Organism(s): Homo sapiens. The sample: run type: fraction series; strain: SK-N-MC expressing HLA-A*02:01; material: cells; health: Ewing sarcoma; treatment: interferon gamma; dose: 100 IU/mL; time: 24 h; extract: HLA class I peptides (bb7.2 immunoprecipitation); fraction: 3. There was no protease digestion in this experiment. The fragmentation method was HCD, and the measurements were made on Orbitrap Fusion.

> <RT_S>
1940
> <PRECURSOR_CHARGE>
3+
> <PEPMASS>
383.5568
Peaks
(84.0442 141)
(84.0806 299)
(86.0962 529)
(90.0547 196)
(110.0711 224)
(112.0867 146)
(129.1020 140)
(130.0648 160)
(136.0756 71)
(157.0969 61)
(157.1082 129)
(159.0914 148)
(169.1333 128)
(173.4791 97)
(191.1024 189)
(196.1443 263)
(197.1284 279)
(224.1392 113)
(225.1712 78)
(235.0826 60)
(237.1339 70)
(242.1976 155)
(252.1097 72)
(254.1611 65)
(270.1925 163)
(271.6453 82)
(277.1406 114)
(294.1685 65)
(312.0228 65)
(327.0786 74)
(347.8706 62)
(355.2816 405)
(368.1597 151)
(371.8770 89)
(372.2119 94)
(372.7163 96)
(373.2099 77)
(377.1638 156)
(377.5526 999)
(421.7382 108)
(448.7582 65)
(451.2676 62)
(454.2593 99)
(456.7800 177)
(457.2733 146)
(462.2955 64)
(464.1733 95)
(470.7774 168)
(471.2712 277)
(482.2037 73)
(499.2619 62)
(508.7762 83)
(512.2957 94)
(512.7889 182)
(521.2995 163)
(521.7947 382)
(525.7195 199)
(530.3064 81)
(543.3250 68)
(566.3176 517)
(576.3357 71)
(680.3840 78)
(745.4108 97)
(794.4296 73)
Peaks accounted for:
- 84.04: imm(Q-NH3)
- 86.10: imm(L/I)
- 90.05: y1+
- 110.07: imm(H)
- 112.09: imm(R-NH3)
- 169.13: int PV-CO
- 191.10: y2+
- 197.13: int PV
- 224.14: b2-H2O+
- 252.11: int NH
- 254.16: int RP
- 294.17: int HR
- 372.72: b6-H2O++
- 373.21: b6-NH3++
- 377.55: parent-H2O+++
- 421.74: b7-NH3++
- 451.27: b4-H2O+
- 454.26: y8++
- 470.78: b8-H2O++
- 471.27: b8-NH3++
- 521.30: b9-H2O++
- 521.79: b9-NH3++
- 530.31: b9++
- 543.33: y5+
- 680.38: y6+
- 745.41: b6-NH3+
- 794.43: y7+
Rank 1: QLLNHRPVTA
Chance of being right: 99%
Formula: C50H85N17O14
Bond coverage: 6 of 9
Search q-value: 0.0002
Neutral mass: 1147.649 Da
Residues whose order the peaks leave open: Q1-L2, R6-V8